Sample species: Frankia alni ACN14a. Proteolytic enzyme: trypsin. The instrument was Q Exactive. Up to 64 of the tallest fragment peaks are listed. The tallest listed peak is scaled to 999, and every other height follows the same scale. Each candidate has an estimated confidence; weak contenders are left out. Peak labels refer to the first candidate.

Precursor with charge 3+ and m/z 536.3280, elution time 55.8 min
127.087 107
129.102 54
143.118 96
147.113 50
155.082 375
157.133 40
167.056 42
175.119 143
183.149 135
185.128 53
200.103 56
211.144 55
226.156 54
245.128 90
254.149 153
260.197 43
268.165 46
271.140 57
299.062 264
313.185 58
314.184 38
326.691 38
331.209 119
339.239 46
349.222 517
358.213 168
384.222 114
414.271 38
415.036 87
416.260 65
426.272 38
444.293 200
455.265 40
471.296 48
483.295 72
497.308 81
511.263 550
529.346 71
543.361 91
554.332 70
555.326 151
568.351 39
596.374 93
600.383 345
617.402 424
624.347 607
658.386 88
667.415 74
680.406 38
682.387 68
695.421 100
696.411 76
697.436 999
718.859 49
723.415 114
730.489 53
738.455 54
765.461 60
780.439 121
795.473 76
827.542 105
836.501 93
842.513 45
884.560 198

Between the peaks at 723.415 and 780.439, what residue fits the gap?
The residue matching the gap of 57.024 is glycine (G), residue mass 57.021.

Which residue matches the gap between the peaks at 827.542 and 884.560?
Difference 57.018, in line with glycine (G) (residue mass 57.021).

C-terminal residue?
K (lysine).

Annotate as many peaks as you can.
147.113	y1+ +K
260.197	y2+ +L
617.402	y5+ +PFL
730.489	y6+ +L
827.542	y7+ +P
414.271	y7++
884.560	y8+ +G
511.263	b5+
624.347	b6+ +L
723.415	b7+ +V
780.439	b8+ +G
129.102	y1-H2O+
600.383	y5-NH3+
695.421	a7+
254.149	internal VGP
268.165	internal GPL
358.213	internal LPF
455.265	internal PLPF
471.296	internal LPFL
568.351	internal PLPFL

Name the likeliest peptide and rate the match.
RPAADLVGPLPFLLK (near certain, 99%)